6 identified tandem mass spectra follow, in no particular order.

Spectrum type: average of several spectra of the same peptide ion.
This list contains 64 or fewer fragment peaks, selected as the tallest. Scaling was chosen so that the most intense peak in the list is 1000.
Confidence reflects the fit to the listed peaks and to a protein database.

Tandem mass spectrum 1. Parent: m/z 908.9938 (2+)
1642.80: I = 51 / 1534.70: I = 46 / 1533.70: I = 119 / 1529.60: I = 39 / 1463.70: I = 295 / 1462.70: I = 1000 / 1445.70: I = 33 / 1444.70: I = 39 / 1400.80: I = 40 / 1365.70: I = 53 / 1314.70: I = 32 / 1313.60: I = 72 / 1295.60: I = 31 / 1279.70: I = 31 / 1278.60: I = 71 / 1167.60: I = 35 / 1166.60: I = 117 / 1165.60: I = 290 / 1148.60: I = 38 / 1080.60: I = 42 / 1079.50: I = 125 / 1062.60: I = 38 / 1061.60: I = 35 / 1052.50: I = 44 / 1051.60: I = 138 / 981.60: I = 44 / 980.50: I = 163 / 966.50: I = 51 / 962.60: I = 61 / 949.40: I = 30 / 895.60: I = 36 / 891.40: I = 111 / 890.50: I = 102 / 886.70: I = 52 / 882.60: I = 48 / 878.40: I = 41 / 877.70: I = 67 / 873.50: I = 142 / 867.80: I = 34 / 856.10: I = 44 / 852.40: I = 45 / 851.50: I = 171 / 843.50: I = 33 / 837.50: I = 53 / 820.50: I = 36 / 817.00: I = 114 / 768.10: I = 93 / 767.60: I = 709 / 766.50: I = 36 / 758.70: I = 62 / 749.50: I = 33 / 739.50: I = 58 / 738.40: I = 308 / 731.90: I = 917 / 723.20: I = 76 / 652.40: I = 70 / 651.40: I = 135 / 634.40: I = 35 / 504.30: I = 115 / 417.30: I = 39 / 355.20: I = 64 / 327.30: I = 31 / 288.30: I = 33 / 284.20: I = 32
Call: ALVAPSLNAELSFSELR
How sure: very strong
Fragment annotation:
1642.80: I = 51 = b16 / 1534.70: I = 46 = y14 iso1 / 1533.70: I = 119 = y14 / 1529.60: I = 39 = none / 1463.70: I = 295 = y13 iso1 / 1462.70: I = 1000 = y13 / 1445.70: I = 33 = none / 1444.70: I = 39 = y13-H2O / 1400.80: I = 40 = b14 / 1365.70: I = 53 = y12 / 1314.70: I = 32 = b13 iso1 / 1313.60: I = 72 = b13 / 1295.60: I = 31 = b13-H2O / 1279.70: I = 31 = y11 iso1 / 1278.60: I = 71 = y11 / 1167.60: I = 35 = none / 1166.60: I = 117 = none / 1165.60: I = 290 = y10 / 1148.60: I = 38 = none / 1080.60: I = 42 = b11 iso1 / 1079.50: I = 125 = b11 / 1062.60: I = 38 = b11-NH3 / 1061.60: I = 35 = b11-H2O / 1052.50: I = 44 = y9 iso1 / 1051.60: I = 138 = y9 / 981.60: I = 44 = y8 iso1 / 980.50: I = 163 = y8 / 966.50: I = 51 = b10 / 962.60: I = 61 = y8-H2O / 949.40: I = 30 = b10-NH3 / 895.60: I = 36 = none / 891.40: I = 111 = none / 890.50: I = 102 = none / 886.70: I = 52 = none / 882.60: I = 48 = none / 878.40: I = 41 = none / 877.70: I = 67 = none / 873.50: I = 142 = y16(2+) / 867.80: I = 34 = none / 856.10: I = 44 = none / 852.40: I = 45 = y7 iso1 / 851.50: I = 171 = y7 / 843.50: I = 33 = none / 837.50: I = 53 = b9 / 820.50: I = 36 = b9-NH3 / 817.00: I = 114 = y15(2+) / 768.10: I = 93 = none / 767.60: I = 709 = y14(2+) / 766.50: I = 36 = b8 / 758.70: I = 62 = none / 749.50: I = 33 = b8-NH3 / 739.50: I = 58 = y6 iso1 / 738.40: I = 308 = y6 / 731.90: I = 917 = y13(2+) / 723.20: I = 76 = none / 652.40: I = 70 = b7 / 651.40: I = 135 = y5 / 634.40: I = 35 = none / 504.30: I = 115 = y4 / 417.30: I = 39 = y3 / 355.20: I = 64 = b4 / 327.30: I = 31 = a4 / 288.30: I = 33 = y2 / 284.20: I = 32 = b3

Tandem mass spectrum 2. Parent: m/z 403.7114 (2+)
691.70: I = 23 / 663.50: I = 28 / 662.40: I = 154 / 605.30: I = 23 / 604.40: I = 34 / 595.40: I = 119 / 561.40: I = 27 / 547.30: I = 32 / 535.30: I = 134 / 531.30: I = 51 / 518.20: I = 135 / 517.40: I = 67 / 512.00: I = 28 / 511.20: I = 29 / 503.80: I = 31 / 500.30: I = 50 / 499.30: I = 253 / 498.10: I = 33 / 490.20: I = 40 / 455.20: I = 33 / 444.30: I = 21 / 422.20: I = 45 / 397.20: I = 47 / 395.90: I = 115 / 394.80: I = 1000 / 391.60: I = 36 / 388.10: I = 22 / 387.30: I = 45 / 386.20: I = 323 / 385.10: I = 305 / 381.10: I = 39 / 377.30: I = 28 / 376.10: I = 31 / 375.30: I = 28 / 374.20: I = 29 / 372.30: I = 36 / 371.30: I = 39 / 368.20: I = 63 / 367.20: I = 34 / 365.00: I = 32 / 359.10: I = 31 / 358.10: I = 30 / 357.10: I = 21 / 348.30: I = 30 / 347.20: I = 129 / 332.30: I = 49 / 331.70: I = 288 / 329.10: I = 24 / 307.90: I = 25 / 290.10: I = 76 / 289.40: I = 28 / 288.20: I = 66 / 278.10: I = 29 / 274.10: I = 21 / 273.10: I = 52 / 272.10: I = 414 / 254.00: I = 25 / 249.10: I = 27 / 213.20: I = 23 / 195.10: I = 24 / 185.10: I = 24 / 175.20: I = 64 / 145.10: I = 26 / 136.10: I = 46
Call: GSYNLPR
How sure: very strong
Fragment annotation:
691.70: I = 23 = none / 663.50: I = 28 = y5 iso1 / 662.40: I = 154 = y5 / 605.30: I = 23 = none / 604.40: I = 34 = none / 595.40: I = 119 = none / 561.40: I = 27 = none / 547.30: I = 32 = none / 535.30: I = 134 = b5 / 531.30: I = 51 = none / 518.20: I = 135 = b5-NH3 / 517.40: I = 67 = none / 512.00: I = 28 = none / 511.20: I = 29 = none / 503.80: I = 31 = none / 500.30: I = 50 = y4 iso1 / 499.30: I = 253 = y4 / 498.10: I = 33 = none / 490.20: I = 40 = none / 455.20: I = 33 = none / 444.30: I = 21 = none / 422.20: I = 45 = b4 / 397.20: I = 47 = none / 395.90: I = 115 = none / 394.80: I = 1000 = precursor-H2O(2+) / 391.60: I = 36 = none / 388.10: I = 22 = none / 387.30: I = 45 = none / 386.20: I = 323 = none / 385.10: I = 305 = y3 / 381.10: I = 39 = none / 377.30: I = 28 = none / 376.10: I = 31 = none / 375.30: I = 28 = none / 374.20: I = 29 = none / 372.30: I = 36 = none / 371.30: I = 39 = none / 368.20: I = 63 = none / 367.20: I = 34 = none / 365.00: I = 32 = none / 359.10: I = 31 = none / 358.10: I = 30 = none / 357.10: I = 21 = none / 348.30: I = 30 = none / 347.20: I = 129 = none / 332.30: I = 49 = none / 331.70: I = 288 = y5(2+) / 329.10: I = 24 = none / 307.90: I = 25 = none / 290.10: I = 76 = b3-H2O / 289.40: I = 28 = none / 288.20: I = 66 = none / 278.10: I = 29 = none / 274.10: I = 21 = none / 273.10: I = 52 = none / 272.10: I = 414 = y2 / 254.00: I = 25 = none / 249.10: I = 27 = none / 213.20: I = 23 = none / 195.10: I = 24 = none / 185.10: I = 24 = none / 175.20: I = 64 = y1 / 145.10: I = 26 = b2 / 136.10: I = 46 = imm Y

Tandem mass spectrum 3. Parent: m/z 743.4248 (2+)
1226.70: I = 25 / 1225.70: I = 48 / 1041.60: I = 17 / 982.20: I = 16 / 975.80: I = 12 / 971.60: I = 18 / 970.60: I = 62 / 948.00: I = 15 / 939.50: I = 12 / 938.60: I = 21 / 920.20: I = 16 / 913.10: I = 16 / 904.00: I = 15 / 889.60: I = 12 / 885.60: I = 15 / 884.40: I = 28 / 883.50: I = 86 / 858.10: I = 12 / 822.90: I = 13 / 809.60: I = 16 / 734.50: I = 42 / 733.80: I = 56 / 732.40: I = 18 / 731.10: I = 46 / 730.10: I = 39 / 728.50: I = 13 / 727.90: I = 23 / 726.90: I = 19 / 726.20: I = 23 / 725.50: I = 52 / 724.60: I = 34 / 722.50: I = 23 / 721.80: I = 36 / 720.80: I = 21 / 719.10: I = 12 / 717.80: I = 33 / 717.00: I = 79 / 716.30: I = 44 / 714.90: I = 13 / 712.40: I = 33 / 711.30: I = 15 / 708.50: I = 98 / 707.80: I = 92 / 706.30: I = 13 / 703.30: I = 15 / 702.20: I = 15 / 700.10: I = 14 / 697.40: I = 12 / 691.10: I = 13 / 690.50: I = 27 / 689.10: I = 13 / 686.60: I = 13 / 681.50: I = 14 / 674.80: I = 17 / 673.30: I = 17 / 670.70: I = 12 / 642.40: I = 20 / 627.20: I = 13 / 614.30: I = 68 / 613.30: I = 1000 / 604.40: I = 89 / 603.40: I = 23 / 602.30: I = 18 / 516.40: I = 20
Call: FIPSASPIASNLLR
How sure: very strong
Fragment annotation:
1226.70: I = 25 = y12 iso1 / 1225.70: I = 48 = y12 / 1041.60: I = 17 = none / 982.20: I = 16 = none / 975.80: I = 12 = none / 971.60: I = 18 = none / 970.60: I = 62 = y9 / 948.00: I = 15 = none / 939.50: I = 12 = none / 938.60: I = 21 = none / 920.20: I = 16 = none / 913.10: I = 16 = none / 904.00: I = 15 = none / 889.60: I = 12 = none / 885.60: I = 15 = none / 884.40: I = 28 = none / 883.50: I = 86 = y8 / 858.10: I = 12 = none / 822.90: I = 13 = none / 809.60: I = 16 = none / 734.50: I = 42 = precursor-H2O(2+) / 733.80: I = 56 = none / 732.40: I = 18 = none / 731.10: I = 46 = none / 730.10: I = 39 = none / 728.50: I = 13 = none / 727.90: I = 23 = none / 726.90: I = 19 = none / 726.20: I = 23 = none / 725.50: I = 52 = none / 724.60: I = 34 = none / 722.50: I = 23 = none / 721.80: I = 36 = none / 720.80: I = 21 = none / 719.10: I = 12 = none / 717.80: I = 33 = none / 717.00: I = 79 = none / 716.30: I = 44 = none / 714.90: I = 13 = none / 712.40: I = 33 = none / 711.30: I = 15 = none / 708.50: I = 98 = none / 707.80: I = 92 = none / 706.30: I = 13 = none / 703.30: I = 15 = none / 702.20: I = 15 = none / 700.10: I = 14 = none / 697.40: I = 12 = none / 691.10: I = 13 = none / 690.50: I = 27 = none / 689.10: I = 13 = none / 686.60: I = 13 = none / 681.50: I = 14 = none / 674.80: I = 17 = none / 673.30: I = 17 = none / 670.70: I = 12 = none / 642.40: I = 20 = none / 627.20: I = 13 = none / 614.30: I = 68 = none / 613.30: I = 1000 = y12(2+) / 604.40: I = 89 = y12-H2O(2+) / 603.40: I = 23 = b6 / 602.30: I = 18 = none / 516.40: I = 20 = b5

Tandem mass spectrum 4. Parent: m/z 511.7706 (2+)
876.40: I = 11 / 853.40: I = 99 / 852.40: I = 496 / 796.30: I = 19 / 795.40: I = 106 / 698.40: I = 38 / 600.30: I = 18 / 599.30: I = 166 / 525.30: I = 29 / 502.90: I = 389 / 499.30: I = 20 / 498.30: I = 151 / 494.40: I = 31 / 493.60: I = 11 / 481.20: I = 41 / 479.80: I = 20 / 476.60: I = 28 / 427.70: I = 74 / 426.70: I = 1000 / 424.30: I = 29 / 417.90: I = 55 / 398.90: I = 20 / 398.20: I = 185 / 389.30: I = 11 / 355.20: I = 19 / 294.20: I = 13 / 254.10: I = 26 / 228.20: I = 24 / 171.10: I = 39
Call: AVGPVTGM[Oxidation]FK
How sure: very strong
Fragment annotation:
876.40: I = 11 = b9 / 853.40: I = 99 = y8 iso1 / 852.40: I = 496 = y8 / 796.30: I = 19 = y7 iso1 / 795.40: I = 106 = y7 / 698.40: I = 38 = y6 / 600.30: I = 18 = y5 iso1 / 599.30: I = 166 = y5 / 525.30: I = 29 = b6 / 502.90: I = 389 = precursor-H2O(2+) / 499.30: I = 20 = y4 iso1 / 498.30: I = 151 = y4 / 494.40: I = 31 = none / 493.60: I = 11 = none / 481.20: I = 41 = y4-NH3 / 479.80: I = 20 = none / 476.60: I = 28 = none / 427.70: I = 74 = none / 426.70: I = 1000 = y8(2+) / 424.30: I = 29 = b5 / 417.90: I = 55 = y8-H2O(2+) / 398.90: I = 20 = none / 398.20: I = 185 = y7(2+) / 389.30: I = 11 = none / 355.20: I = 19 = none / 294.20: I = 13 = y2 / 254.10: I = 26 = none / 228.20: I = 24 = b3 / 171.10: I = 39 = b2

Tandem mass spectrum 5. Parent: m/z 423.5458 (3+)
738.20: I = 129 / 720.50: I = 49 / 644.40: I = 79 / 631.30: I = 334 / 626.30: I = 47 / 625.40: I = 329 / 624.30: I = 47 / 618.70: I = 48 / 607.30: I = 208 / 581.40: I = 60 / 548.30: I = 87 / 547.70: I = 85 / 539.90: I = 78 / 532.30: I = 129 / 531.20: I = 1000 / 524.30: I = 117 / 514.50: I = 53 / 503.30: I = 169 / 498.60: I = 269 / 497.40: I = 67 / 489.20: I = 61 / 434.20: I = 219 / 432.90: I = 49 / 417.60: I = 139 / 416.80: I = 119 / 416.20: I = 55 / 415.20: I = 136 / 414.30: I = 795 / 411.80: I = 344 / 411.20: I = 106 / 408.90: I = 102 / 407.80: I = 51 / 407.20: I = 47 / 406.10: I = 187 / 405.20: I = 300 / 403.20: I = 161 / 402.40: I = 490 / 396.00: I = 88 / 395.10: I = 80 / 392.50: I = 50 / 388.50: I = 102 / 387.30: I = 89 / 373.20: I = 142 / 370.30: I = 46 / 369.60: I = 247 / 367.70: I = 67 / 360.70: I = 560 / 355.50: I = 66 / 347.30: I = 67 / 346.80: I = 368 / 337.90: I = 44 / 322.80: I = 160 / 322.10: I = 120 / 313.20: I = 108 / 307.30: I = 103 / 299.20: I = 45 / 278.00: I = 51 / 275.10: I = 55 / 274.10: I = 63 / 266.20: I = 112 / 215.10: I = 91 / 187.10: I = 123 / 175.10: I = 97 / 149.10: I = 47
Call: HQEETLEQVR
How sure: very strong
Fragment annotation:
738.20: I = 129 = b6 / 720.50: I = 49 = none / 644.40: I = 79 = y5 / 631.30: I = 334 = none / 626.30: I = 47 = b5 iso1 / 625.40: I = 329 = b5 / 624.30: I = 47 = none / 618.70: I = 48 = none / 607.30: I = 208 = b5-H2O / 581.40: I = 60 = none / 548.30: I = 87 = none / 547.70: I = 85 = b9(2+) / 539.90: I = 78 = none / 532.30: I = 129 = y4 iso1 / 531.20: I = 1000 = y4 / 524.30: I = 117 = b4 / 514.50: I = 53 = none / 503.30: I = 169 = none / 498.60: I = 269 = b8(2+) / 497.40: I = 67 = none / 489.20: I = 61 = none / 434.20: I = 219 = b7(2+) / 432.90: I = 49 = none / 417.60: I = 139 = precursor-H2O(3+) / 416.80: I = 119 = none / 416.20: I = 55 = none / 415.20: I = 136 = none / 414.30: I = 795 = none / 411.80: I = 344 = none / 411.20: I = 106 = none / 408.90: I = 102 = none / 407.80: I = 51 = none / 407.20: I = 47 = none / 406.10: I = 187 = none / 405.20: I = 300 = none / 403.20: I = 161 = y3 iso1 / 402.40: I = 490 = y3 / 396.00: I = 88 = none / 395.10: I = 80 = b3 / 392.50: I = 50 = none / 388.50: I = 102 = none / 387.30: I = 89 = none / 373.20: I = 142 = y6(2+) / 370.30: I = 46 = none / 369.60: I = 247 = b6(2+) / 367.70: I = 67 = none / 360.70: I = 560 = b6-H2O(2+) / 355.50: I = 66 = none / 347.30: I = 67 = none / 346.80: I = 368 = none / 337.90: I = 44 = none / 322.80: I = 160 = y5(2+) / 322.10: I = 120 = none / 313.20: I = 108 = b5(2+) / 307.30: I = 103 = none / 299.20: I = 45 = none / 278.00: I = 51 = none / 275.10: I = 55 = none / 274.10: I = 63 = y2 / 266.20: I = 112 = b2 / 215.10: I = 91 = none / 187.10: I = 123 = none / 175.10: I = 97 = y1 / 149.10: I = 47 = none

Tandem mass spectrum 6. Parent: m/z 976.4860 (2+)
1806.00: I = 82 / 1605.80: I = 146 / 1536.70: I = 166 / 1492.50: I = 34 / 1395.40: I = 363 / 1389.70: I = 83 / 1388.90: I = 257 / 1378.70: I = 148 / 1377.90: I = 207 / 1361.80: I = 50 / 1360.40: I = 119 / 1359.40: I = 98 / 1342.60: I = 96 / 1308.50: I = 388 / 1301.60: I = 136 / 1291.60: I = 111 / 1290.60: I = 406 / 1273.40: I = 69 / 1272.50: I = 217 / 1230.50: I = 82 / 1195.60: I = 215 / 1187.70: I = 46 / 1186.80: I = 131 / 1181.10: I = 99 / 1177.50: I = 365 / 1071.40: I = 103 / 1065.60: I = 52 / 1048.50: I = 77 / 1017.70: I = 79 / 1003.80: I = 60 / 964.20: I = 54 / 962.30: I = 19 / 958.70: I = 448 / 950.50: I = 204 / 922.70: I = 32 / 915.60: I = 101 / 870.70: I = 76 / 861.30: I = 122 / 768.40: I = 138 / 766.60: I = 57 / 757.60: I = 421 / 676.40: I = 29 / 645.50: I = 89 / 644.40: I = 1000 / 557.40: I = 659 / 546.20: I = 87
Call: ETWFSDDSNILSPLSIK
How sure: very strong
Fragment annotation:
1806.00: I = 82 = b16 or y16-NH3 / 1605.80: I = 146 = b14 / 1536.70: I = 166 = none / 1492.50: I = 34 = b13 / 1395.40: I = 363 = b12 / 1389.70: I = 83 = none / 1388.90: I = 257 = y13 / 1378.70: I = 148 = none / 1377.90: I = 207 = none / 1361.80: I = 50 = none / 1360.40: I = 119 = none / 1359.40: I = 98 = none / 1342.60: I = 96 = none / 1308.50: I = 388 = b11 / 1301.60: I = 136 = y12 / 1291.60: I = 111 = none / 1290.60: I = 406 = b11-H2O / 1273.40: I = 69 = none / 1272.50: I = 217 = none / 1230.50: I = 82 = none / 1195.60: I = 215 = b10 / 1187.70: I = 46 = y11 iso1 / 1186.80: I = 131 = y11 / 1181.10: I = 99 = none / 1177.50: I = 365 = b10-H2O / 1071.40: I = 103 = y10 / 1065.60: I = 52 = b9-NH3 / 1048.50: I = 77 = none / 1017.70: I = 79 = none / 1003.80: I = 60 = none / 964.20: I = 54 = none / 962.30: I = 19 = none / 958.70: I = 448 = none / 950.50: I = 204 = b8-H2O / 922.70: I = 32 = none / 915.60: I = 101 = none / 870.70: I = 76 = y8 / 861.30: I = 122 = none / 768.40: I = 138 = y14(2+) / 766.60: I = 57 = b6 / 757.60: I = 421 = y7 / 676.40: I = 29 = none / 645.50: I = 89 = y6 iso1 / 644.40: I = 1000 = y6 / 557.40: I = 659 = y5 / 546.20: I = 87 = b4-H2O

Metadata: Organism(s): Schizosaccharomyces pombe. Ions fragmented via CID. Expect fragment mass errors of up to 0.5 m/z.